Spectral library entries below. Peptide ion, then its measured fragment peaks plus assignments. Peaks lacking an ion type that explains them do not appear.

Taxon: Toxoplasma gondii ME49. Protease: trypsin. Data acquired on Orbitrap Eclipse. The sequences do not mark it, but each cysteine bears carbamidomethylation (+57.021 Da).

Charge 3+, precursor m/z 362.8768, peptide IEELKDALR
84.044/11% immonium E-H2O, 84.080/21% immonium K-NH3,
86.096/100% immonium L/I, 102.054/8% immonium E,
158.092/6% y(1)-NH3, 175.119/27% y(1),
215.139/13% a(2), 231.097/14% int EE-CO,
241.082/7% int EE-H2O, 243.134/4% b(2),
259.092/10% int EE, 271.176/4% y(2)-NH3,
288.203/5% y(2), 293.171/6% y(5)-NH3 2+,
301.685/7% y(5) 2+, 359.240/31% y(3),
413.743/8% y(7)-H2O 2+, 474.267/50% y(4),
478.264/8% y(8)-H2O 2+, 585.335/4% y(5)-NH3,
602.361/34% y(5), 715.446/17% y(6)
Confidence: very strong, 99%

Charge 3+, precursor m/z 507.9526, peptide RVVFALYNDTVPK
120.080/37% b(2)-NH3 2+, 129.102/15% y(1)-H2O,
136.075/81% immonium Y, 147.113/14% y(1),
226.154/12% y(2)-H2O, 244.166/67% y(2),
355.245/12% b(3), 474.322/8% a(4),
502.314/27% b(4), 545.357/29% a(5),
559.310/13% y(5), 573.352/100% b(5),
658.440/33% a(6), 673.354/33% y(6),
686.436/77% b(6), 836.415/26% y(7),
849.500/10% b(7)
Confidence: very strong, 99%

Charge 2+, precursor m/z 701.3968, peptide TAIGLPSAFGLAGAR
120.080/2% immonium F, 145.096/3% a(2),
155.081/1% b(2)-H2O, 171.112/2% int IG,
173.091/6% b(2), 175.118/2% y(1),
242.149/2% int AIG, 286.176/2% b(3),
315.203/2% a(4), 325.187/10% b(4)-H2O,
343.197/12% b(4), 428.286/4% a(5),
438.271/2% b(5)-H2O, 456.283/3% b(5),
473.759/8% y(10) 2+, 544.318/2% y(6),
691.387/4% y(7), 762.425/4% y(8),
849.457/5% y(9), 928.502/2% y(10)-H2O,
929.482/2% y(10)-NH3, 946.510/100% y(10),
1059.590/3% y(11), 1116.615/18% y(12),
1229.697/2% y(13)
Confidence: very strong, 99%